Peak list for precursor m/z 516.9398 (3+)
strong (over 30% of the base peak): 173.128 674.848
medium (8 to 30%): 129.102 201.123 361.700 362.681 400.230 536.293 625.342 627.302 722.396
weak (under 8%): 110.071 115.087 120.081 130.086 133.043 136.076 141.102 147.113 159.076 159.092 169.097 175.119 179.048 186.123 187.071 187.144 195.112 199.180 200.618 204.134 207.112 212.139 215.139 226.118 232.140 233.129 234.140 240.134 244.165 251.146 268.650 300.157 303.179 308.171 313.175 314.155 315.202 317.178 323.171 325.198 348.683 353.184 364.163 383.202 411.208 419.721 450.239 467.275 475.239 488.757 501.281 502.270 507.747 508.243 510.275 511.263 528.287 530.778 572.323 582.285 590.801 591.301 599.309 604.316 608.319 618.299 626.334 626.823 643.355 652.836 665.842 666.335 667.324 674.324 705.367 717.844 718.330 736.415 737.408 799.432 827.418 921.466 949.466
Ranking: {"SLPARAAC[Carbamidomethyl]PPQPAGR": "99%"}
Formula: C65H109N23O19S
Matched intensity: 64%
Bonds covered: 9 of 14
Order not fixed by the main ion series: S1-L2, P3-A4, R5-C8
Fragment annotation: immonium C(cam) 133.04; int(PA-CO) 141.10; int(PA) 169.10; a2 173.13; y1 175.12; int(PP) 195.11; y4++ 200.62; b2 201.12; int(PQ) 226.12; y2 232.14; y3 303.18; y6++ 313.18; int(PPQ) 323.17; int(PAR) 325.20; y7-NH3++ 353.18; y7++ 361.70; y4-NH3 383.20; y4 400.23; int(PARAA) 467.28; b10++ 511.26; y5 528.29; y11-NH3++ 582.29; y11++ 590.80; y11++ isotope 591.30; y6-NH3 608.32; y6 625.34; int(PARAAC[Carbamidomethyl]) 627.30; y13-NH3++ 666.34; y13++ 674.85; y7-NH3 705.37; y7 722.40; b8 827.42

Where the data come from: Sample conditions: run type: standard. Fragmentation = HCD. These are synthetic peptides, not a digest.